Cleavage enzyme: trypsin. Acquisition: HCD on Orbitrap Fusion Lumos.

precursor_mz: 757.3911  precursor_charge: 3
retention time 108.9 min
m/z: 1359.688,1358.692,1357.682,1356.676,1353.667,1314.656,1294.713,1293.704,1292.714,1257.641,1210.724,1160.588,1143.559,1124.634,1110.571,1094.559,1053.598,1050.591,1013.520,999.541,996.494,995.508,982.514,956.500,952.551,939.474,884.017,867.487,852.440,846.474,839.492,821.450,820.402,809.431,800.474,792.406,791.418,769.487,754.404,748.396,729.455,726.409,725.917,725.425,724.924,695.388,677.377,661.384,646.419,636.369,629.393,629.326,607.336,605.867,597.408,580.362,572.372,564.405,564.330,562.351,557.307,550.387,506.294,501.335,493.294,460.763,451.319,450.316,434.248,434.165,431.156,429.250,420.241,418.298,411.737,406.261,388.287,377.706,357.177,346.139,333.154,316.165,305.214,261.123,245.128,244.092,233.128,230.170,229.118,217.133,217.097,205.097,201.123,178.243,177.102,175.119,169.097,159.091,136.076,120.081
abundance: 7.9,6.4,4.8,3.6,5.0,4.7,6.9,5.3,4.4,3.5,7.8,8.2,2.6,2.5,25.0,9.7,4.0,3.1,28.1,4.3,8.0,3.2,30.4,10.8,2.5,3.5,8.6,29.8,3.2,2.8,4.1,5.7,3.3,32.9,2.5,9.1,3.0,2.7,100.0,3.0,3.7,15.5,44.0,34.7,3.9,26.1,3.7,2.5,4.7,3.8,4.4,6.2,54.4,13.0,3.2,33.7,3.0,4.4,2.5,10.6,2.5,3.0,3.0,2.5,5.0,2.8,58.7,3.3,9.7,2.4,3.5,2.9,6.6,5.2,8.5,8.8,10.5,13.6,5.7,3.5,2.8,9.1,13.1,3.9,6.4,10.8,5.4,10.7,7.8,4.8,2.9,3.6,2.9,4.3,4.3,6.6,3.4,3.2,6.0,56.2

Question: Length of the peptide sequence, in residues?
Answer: Its length is 14 residues.

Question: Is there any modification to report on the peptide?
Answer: Yes. On the peptide: a TMTpro tag on the N-terminus and a TMTpro tag on K14.

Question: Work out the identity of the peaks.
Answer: y1 451.319, y2 580.362, y3 695.388, y4 809.431, y5 956.500, y6 1013.520, y7 1160.588, b1 406.261, b2 493.294, b3 607.336, b4 754.404, b5 867.487, b6 982.514, b7 1110.571, b8 1257.641, b9 1314.656, y2-18 562.351, y3-18 677.377, y4-18 791.418, y4-17 792.406, y5-17 939.474, y6-18 995.508, y6-17 996.494, y7-17 1143.559, a4 726.409, a5 839.492, FG-28 internal 177.102, ID-28 internal 201.123, FG internal 205.097, ID internal 229.118, DQ internal 244.092, QFG internal 333.154, IDQ internal 357.177, GFND internal 434.165, immonium F 120.081, whole tag 305.214

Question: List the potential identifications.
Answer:
- [TMTpro]-TSNFIDQFGFNDEK[TMTpro] | 99%